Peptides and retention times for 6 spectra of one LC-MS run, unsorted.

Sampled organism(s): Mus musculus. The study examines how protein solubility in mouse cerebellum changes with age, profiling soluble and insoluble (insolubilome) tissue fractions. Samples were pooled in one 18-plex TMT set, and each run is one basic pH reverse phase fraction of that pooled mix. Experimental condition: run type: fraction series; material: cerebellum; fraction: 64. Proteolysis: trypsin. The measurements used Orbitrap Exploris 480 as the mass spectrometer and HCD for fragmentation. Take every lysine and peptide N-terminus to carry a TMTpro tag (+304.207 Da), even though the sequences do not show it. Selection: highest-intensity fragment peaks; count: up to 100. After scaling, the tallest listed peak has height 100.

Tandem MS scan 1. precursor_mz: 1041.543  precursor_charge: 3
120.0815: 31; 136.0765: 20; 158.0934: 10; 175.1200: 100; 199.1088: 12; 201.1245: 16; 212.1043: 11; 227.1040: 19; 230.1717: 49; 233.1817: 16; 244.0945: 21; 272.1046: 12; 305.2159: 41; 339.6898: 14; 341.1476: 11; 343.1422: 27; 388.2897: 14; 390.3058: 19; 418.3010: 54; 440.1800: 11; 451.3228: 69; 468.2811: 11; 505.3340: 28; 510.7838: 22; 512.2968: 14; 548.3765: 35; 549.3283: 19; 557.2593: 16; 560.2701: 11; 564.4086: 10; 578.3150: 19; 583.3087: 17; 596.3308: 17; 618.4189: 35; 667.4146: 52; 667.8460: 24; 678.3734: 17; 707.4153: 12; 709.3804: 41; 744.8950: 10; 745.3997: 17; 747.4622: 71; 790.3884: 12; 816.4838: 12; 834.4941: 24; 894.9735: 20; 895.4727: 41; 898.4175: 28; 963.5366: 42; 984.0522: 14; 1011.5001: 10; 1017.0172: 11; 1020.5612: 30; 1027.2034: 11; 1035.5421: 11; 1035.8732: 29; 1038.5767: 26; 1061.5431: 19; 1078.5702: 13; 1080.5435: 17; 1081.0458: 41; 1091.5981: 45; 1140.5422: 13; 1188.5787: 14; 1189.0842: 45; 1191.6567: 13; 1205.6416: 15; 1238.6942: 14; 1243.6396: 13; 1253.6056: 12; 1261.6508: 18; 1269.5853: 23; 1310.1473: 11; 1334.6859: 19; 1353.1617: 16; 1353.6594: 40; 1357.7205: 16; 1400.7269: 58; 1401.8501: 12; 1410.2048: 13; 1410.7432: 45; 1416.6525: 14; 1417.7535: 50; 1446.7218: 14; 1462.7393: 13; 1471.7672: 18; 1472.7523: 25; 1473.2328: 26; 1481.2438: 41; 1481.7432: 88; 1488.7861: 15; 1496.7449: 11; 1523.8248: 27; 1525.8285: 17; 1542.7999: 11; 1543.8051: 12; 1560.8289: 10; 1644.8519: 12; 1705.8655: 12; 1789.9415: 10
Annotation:
immonium F	120.0815
y1-NH3	158.0934
y1	175.1200
internal-PE-CO	199.1088
internal-SL	201.1245
internal-PE	227.1040
internal-NE	244.0945
tag ion	305.2159
y5^2	339.6898
a1	390.3058
b1	418.3010
b2	505.3340
y4	549.3283
y10^2	596.3308
b3	618.4189
y5	678.3734
y12^2	709.3804
y13^2	744.8950
y13^2 M+1	745.3997
b4	747.4622
y6-NH3	790.3884
b5-H2O	816.4838
b5	834.4941
y17^2	894.9735
y17^2 M+1	895.4727
b6	963.5366
b7	1020.5612
precursor-H2O^3	1035.5421
precursor-NH3^3	1035.8732
y9-NH3	1061.5431
y9	1078.5702
y21^2	1080.5435
y21^2 M+1	1081.0458
b8	1091.5981
y23^2	1188.5787
y10	1191.6567
b9	1205.6416
b10	1334.6859
y26^2	1353.1617
y26^2 M+1	1353.6594
y12-NH3	1400.7269
y12	1417.7535
b12	1462.7393
y13-NH3	1471.7672
y13	1488.7861
y14-NH3	1542.7999
y14-NH3 M+1	1543.8051
b15	1705.8655
Sequence: LSLESEGANEGATAAPELSALEEAFRR
Posterior probability: 99%
RT: 91.8 min

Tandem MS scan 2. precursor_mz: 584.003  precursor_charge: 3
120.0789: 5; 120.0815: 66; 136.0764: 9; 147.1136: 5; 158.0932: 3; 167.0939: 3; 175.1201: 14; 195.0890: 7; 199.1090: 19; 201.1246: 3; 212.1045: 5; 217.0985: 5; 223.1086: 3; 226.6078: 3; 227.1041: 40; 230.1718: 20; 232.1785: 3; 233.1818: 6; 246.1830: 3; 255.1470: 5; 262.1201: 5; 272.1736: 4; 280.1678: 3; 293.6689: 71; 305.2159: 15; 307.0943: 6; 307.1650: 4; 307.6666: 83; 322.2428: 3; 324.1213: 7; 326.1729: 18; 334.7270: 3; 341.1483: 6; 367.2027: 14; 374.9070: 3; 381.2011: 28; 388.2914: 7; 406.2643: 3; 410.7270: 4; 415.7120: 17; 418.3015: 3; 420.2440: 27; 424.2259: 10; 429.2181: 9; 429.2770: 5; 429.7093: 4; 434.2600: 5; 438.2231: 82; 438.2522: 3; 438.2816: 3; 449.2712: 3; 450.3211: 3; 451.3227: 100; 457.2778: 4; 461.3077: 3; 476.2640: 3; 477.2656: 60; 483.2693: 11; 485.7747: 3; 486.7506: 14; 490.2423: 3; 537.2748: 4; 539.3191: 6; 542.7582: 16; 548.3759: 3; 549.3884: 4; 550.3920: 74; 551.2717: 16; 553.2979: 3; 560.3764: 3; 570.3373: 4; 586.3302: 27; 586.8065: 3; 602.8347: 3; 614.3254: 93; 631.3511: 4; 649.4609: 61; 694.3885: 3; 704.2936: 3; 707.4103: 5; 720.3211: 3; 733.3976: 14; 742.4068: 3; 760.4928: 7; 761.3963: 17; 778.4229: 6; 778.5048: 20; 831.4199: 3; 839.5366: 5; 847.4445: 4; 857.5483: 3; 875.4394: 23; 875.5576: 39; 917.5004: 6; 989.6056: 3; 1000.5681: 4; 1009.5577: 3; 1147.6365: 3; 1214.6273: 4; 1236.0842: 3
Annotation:
immonium F	120.0815
internal-GH-CO	167.0939
internal-GH	195.0890
internal-PE-CO	199.1090
internal-NP	212.1045
internal-PE	227.1041
internal-FN	262.1201
tag ion	305.2159
b3^2	307.6666
internal-PEV	326.1729
internal-NPE	341.1483
b4^2	381.2011
b1	420.2440
b5-H2O^2	429.2181
y5-H2O^2	429.2770
b5-NH3^2	429.7093
b5^2	438.2231
y5^2	438.2816
a2	449.2712
y1	451.3227
b2	477.2656
b6^2	486.7506
b7-NH3^2	542.7582
y2	550.3920
b7^2	551.2717
a3	586.3302
b3	614.3254
y3	649.4609
a4	733.3976
y4-H2O	760.4928
b4	761.3963
y4	778.5048
a5	847.4445
y5-H2O	857.5483
b5	875.4394
y5	875.5576
y6	989.6056
Sequence: DGHFNPEVVK
Posterior probability: 99%
RT: 64.4 min

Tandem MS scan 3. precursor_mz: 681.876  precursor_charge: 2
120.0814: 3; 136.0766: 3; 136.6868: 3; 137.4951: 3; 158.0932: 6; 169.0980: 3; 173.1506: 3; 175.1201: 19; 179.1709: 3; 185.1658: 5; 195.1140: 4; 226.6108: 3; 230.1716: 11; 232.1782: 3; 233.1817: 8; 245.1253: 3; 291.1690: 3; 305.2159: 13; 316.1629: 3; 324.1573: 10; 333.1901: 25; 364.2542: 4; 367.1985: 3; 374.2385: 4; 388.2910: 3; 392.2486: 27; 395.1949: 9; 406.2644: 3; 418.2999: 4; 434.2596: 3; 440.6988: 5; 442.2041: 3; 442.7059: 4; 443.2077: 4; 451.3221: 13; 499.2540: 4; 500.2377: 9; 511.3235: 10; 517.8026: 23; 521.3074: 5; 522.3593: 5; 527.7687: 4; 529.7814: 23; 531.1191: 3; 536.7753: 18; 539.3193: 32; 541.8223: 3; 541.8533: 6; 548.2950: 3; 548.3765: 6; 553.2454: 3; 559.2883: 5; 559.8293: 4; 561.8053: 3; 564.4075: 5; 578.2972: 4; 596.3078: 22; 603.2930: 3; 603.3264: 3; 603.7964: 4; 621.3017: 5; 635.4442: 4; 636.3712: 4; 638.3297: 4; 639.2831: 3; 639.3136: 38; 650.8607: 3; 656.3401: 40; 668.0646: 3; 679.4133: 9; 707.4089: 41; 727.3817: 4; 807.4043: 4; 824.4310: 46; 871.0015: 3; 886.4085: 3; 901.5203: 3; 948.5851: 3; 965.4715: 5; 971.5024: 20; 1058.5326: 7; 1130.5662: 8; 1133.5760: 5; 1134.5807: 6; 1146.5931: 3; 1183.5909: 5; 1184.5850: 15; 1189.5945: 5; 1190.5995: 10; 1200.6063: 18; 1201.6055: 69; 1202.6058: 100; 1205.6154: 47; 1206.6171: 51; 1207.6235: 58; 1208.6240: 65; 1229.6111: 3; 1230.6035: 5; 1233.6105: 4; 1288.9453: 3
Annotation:
immonium F	120.0814
y1-NH3	158.0932
y1	175.1201
y2-NH3	245.1253
tag ion	305.2159
y3-NH3	316.1629
internal-PPE	324.1573
y3	333.1901
a1	364.2542
b1	392.2486
internal-APPE	395.1949
a2	511.3235
b2-H2O	521.3074
b2	539.3193
y5	559.2883
b3	636.3712
y6-H2O	638.3297
y6-NH3	639.3136
y6	656.3401
a4	679.4133
b4	707.4089
y7	727.3817
y8-NH3	807.4043
y8	824.4310
b6	901.5203
y9	971.5024
Sequence: SFPAPPEASR
Posterior probability: 99%
RT: 58.5 min

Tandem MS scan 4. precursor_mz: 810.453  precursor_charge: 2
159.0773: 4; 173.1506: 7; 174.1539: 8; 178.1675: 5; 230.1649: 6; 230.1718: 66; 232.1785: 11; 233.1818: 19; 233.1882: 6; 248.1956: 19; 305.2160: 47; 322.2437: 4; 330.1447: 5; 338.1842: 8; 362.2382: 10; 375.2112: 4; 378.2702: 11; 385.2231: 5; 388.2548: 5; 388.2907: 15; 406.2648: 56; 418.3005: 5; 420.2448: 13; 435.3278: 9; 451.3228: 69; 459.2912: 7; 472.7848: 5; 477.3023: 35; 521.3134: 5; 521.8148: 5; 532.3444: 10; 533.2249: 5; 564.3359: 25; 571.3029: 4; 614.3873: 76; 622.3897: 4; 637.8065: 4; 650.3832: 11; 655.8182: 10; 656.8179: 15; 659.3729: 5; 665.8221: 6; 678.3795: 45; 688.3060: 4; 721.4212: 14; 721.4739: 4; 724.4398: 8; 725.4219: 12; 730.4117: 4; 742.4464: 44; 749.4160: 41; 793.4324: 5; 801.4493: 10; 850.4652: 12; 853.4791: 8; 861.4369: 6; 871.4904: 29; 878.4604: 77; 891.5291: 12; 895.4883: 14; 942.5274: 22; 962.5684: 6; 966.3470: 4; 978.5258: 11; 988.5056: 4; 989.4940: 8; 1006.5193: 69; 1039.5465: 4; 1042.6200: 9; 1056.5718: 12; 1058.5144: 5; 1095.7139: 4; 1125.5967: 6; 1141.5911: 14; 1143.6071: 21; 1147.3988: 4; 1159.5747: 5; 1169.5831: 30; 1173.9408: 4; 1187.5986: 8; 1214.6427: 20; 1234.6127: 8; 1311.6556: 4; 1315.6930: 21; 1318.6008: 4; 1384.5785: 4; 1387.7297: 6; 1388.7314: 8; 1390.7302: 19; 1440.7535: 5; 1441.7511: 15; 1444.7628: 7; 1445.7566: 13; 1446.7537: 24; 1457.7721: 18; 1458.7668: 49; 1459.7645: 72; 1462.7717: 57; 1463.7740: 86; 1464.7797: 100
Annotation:
internal-AS	159.0773
tag ion	305.2160
a1	378.2702
b1	406.2648
y1	451.3228
b2-H2O	459.2912
b2	477.3023
b3	564.3359
y2	614.3873
a4	650.3832
b4	678.3795
a5	721.4212
y3-H2O	724.4398
y3-NH3	725.4219
y3	742.4464
b5	749.4160
precursor-H2O^2	801.4493
a6	850.4652
y4-H2O	853.4791
b6-NH3	861.4369
y4	871.4904
b6	878.4604
y5	942.5274
a7	978.5258
b7-H2O	988.5056
b7-NH3	989.4940
b7	1006.5193
y6-NH3	1039.5465
y6	1056.5718
y7-H2O	1125.5967
a8	1141.5911
y7	1143.6071
b8	1169.5831
y8	1214.6427
Sequence: TASNAEQYK
Posterior probability: 99%
RT: 43.0 min

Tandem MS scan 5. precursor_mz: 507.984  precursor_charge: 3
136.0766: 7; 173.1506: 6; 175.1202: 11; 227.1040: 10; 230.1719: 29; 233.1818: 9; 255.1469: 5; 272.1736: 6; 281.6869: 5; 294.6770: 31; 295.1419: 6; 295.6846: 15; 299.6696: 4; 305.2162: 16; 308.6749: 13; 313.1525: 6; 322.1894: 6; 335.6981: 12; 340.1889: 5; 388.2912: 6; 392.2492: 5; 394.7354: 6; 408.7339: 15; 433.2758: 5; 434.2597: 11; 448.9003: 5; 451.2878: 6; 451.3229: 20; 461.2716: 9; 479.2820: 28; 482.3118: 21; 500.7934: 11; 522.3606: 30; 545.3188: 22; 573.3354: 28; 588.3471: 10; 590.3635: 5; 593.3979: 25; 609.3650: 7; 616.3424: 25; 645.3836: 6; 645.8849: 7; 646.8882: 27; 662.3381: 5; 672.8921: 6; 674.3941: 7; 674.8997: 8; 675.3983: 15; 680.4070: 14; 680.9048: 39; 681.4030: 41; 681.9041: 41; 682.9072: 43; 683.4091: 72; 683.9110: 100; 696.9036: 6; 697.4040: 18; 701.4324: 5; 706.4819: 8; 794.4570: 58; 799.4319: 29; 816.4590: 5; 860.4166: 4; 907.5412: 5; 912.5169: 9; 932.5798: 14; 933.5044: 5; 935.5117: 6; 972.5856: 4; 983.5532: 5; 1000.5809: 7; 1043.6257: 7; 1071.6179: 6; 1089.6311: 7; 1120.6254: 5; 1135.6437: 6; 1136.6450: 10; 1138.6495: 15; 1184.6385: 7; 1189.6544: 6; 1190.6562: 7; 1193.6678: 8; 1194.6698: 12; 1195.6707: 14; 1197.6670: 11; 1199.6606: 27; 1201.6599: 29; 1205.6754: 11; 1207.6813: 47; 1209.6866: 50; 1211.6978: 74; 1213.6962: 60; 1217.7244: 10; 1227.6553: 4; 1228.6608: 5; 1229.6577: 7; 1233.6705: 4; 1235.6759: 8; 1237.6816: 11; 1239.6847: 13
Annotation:
b2^2	295.6846
tag ion	305.2162
b3-NH3^2	335.6981
b4^2	408.7339
b1	434.2597
y1	451.3229
b6^2	500.7934
y2	522.3606
b2-NH3	573.3354
b2	590.3635
y3	593.3979
y4	706.4819
b4-NH3	799.4319
b4	816.4590
b5-NH3	912.5169
y6	932.5798
a6	972.5856
b6-NH3	983.5532
b6	1000.5809
a7	1043.6257
b7	1071.6179
Sequence: ERPELAAK
Posterior probability: 99%
RT: 41.3 min

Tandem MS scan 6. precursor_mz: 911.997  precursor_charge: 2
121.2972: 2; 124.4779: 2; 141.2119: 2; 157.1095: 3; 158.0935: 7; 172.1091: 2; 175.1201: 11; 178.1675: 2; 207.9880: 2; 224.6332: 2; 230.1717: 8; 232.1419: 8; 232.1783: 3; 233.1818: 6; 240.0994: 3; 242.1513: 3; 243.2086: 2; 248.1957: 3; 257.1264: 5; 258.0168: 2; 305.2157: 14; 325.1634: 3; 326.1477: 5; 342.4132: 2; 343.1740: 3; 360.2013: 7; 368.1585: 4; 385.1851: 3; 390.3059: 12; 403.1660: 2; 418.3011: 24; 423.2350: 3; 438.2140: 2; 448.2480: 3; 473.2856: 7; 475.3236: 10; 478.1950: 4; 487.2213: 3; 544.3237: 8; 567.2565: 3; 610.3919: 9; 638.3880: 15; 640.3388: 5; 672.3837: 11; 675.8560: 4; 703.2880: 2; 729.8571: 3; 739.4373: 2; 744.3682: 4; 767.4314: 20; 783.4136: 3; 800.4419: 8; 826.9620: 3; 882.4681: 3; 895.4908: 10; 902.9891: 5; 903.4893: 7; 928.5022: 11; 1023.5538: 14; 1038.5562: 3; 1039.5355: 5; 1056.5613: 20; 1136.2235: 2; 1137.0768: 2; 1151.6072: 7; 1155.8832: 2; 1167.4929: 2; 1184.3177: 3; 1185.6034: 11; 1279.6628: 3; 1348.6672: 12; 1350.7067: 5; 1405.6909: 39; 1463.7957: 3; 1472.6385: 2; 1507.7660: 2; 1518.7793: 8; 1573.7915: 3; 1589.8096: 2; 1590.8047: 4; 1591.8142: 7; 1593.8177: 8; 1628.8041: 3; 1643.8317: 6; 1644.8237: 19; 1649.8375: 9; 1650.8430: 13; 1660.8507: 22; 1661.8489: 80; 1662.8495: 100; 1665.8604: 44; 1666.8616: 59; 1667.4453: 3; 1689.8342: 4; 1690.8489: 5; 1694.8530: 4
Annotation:
y1-H2O	157.1095
y1-NH3	158.0935
y1	175.1201
y2	232.1419
tag ion	305.2157
y3-NH3	343.1740
y3	360.2013
internal-QQQ	385.1851
a1	390.3059
b1	418.3011
y4	473.2856
b2	475.3236
internal-GYEQ	478.1950
y5	544.3237
a3	610.3919
b3	638.3880
y6	672.3837
a4	739.4373
b4	767.4314
y7-NH3	783.4136
y7	800.4419
b5	895.4908
precursor-H2O^2	902.9891
precursor-NH3^2	903.4893
y8	928.5022
b6	1023.5538
y9-NH3	1039.5355
y9	1056.5613
b7	1151.6072
y10	1185.6034
b8	1279.6628
y11	1348.6672
b9	1350.7067
y12	1405.6909
b10	1463.7957
Sequence: LGYEQQQQALQGR
Posterior probability: 99%
RT: 61.4 min